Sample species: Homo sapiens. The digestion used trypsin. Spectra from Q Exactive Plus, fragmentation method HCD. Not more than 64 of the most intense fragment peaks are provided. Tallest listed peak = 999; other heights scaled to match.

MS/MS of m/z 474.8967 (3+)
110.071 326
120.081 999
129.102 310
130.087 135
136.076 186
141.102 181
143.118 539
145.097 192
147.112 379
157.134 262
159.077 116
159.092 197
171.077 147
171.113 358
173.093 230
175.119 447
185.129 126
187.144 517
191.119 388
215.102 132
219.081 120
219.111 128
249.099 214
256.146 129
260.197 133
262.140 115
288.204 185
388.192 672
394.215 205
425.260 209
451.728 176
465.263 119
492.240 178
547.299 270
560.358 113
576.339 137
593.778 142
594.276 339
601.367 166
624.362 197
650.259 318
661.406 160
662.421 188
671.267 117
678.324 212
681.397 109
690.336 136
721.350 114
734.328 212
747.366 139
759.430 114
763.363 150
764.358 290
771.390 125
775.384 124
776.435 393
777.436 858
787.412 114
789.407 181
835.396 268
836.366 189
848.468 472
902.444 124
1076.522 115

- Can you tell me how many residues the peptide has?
  Number of residues: 12.

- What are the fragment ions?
  y1 +R = 175.119; y2 +L = 288.204; y3 +H = 425.260; y5 +AQ = 624.362; y6 +Y = 787.412; y6++ = 394.215; y7 +N(+0.98) = 902.444; y7++ = 451.728; y9 +SS = 1076.522; b2 +FA = 219.111; y10-H2O++ = 593.778; y10-NH3++ = 594.276; a2 = 191.119; imm(H) = 110.071; imm(F) = 120.081; imm(Y) = 136.076

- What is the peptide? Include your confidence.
  FAQSSN(+0.98)YAQHLR, probability 99%